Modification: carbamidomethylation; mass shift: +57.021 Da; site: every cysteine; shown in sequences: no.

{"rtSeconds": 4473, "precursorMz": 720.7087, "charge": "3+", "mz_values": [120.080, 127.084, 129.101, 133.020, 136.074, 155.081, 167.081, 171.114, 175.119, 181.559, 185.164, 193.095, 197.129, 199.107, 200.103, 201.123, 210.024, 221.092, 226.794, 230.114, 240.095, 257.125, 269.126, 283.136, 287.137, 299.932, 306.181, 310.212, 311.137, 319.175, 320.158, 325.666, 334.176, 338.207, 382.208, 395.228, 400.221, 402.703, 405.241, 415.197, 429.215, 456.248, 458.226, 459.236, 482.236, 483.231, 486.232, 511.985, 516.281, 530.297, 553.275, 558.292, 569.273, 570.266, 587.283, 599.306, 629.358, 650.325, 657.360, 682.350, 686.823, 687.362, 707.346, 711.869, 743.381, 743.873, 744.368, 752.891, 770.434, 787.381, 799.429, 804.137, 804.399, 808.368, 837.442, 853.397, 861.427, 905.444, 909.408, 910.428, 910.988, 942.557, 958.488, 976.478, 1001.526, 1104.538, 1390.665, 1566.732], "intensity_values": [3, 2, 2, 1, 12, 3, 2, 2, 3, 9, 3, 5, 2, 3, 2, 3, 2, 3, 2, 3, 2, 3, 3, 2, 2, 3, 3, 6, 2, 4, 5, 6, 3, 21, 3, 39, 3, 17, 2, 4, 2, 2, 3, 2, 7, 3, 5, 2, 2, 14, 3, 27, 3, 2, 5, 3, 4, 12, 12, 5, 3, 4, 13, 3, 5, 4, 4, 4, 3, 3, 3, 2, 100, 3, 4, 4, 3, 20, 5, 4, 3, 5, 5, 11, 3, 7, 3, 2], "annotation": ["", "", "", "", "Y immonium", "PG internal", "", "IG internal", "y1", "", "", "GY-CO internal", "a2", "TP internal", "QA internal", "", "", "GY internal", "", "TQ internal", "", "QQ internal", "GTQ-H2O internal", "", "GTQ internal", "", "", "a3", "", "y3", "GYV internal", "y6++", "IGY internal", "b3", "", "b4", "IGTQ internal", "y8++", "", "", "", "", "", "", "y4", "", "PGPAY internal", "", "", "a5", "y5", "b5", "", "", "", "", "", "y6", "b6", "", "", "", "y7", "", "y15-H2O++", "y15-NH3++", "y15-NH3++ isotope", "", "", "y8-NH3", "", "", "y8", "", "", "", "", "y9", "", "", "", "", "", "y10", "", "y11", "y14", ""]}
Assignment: (-17.03)-QIIGYVIGTQQATPGPAYSGR (very strong)
Monoisotopic mass: 2159.1011 Da; Error: +1.5 ppm; Matched intensity: 73%; Backbone bonds with an ion: 15 of 20; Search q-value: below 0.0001; Protein: Cell adhesion molecule CEACAM5 (CEACAM5, P06731); Protein's organism: Homo sapiens; Stretches of unproven order: Q1-I3, G8-Q10, S19-G20

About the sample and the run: Source species: Homo sapiens. Proteolysis: trypsin. MS instrument: Orbitrap Eclipse | fragmentation: HCD.